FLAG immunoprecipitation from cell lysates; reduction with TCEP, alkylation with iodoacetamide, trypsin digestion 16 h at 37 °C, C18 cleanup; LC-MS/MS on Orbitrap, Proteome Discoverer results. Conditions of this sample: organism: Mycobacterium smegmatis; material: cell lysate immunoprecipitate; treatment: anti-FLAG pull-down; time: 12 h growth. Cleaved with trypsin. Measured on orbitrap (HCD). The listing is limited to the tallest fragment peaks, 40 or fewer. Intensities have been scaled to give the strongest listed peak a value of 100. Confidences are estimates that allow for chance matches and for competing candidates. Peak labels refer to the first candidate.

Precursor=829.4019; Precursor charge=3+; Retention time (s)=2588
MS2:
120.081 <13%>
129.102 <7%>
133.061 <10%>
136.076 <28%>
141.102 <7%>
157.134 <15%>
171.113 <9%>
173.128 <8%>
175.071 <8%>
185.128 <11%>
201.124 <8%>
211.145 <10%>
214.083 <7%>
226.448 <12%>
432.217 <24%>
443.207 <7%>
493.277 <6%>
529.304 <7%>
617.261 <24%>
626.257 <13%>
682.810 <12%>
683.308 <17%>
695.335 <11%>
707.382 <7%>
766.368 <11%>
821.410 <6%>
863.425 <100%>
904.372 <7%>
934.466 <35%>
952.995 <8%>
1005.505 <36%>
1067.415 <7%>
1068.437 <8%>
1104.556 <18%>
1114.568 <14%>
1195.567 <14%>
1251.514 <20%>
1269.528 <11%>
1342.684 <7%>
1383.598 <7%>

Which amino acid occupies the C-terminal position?
K, lysine.

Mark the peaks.
863.425 (y9), 1005.505 (y11), 934.466 (y10), 136.076 (Y immonium), 432.217 (y9^2), 1251.514 (b12-H2O), 1104.556 (y12), 157.134 (a2), 120.081 (F immonium), 695.335 (y7), 766.368 (y8), 1269.528 (b12), 185.128 (b2), 171.113 (internal VA), 129.102 (y1-H2O), 1067.415 (b10), 904.372 (b9), 443.207 (b4), 493.277 (y5)

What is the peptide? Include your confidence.
1. ALEEGGAM[Oxidation]EYTTIVAAPASDAAGFK 90%

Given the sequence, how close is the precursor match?
The error is +6.3 ppm, given a calculated m/z of 829.3967.

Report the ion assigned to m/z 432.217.
You are looking at y9^2 at m/z 432.217, which corresponds to the last 9 residues (PASDAAGFK), charge 2+.

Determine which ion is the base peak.
m/z 863.425 is due to y9, that is, the last 9 residues (PASDAAGFK), charge 1+.